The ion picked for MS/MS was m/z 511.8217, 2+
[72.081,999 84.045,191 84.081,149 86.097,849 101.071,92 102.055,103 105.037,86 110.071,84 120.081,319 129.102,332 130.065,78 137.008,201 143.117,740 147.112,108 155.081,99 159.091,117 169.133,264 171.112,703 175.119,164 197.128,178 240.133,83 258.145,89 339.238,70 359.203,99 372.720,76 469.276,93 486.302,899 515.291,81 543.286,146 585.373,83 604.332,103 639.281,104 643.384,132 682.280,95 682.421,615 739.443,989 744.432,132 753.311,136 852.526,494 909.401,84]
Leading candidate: AVLGPVPLTR
Certainty: 0.99
Also possible: none close
Mods: none | Precursor mass error: +0.4 ppm | Explained intensity: 69% | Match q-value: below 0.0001 | Residues the ladder does not order: A1-V2, P7-T9
Ion assignments: 72.08 (imm. V); 86.10 (imm. L/I); 143.12 (a2); 155.08 (internal GP); 169.13 (internal PV-CO); 171.11 (b2); 175.12 (y1); 197.13 (internal PV); 469.28 (y4-NH3); 486.30 (y4); 585.37 (y5); 682.42 (y6); 739.44 (y7); 852.53 (y8)

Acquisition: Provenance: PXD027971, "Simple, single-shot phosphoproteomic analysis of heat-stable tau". The study's record names Macaca mulatta and Rattus norvegicus. The sample: material: dorsolateral prefrontal cortex; time: 25.3 years of age; age group: aged; extract: heat-stable fraction, total lysate (unenriched). Digestion: trypsin. These spectra were measured on Q Exactive.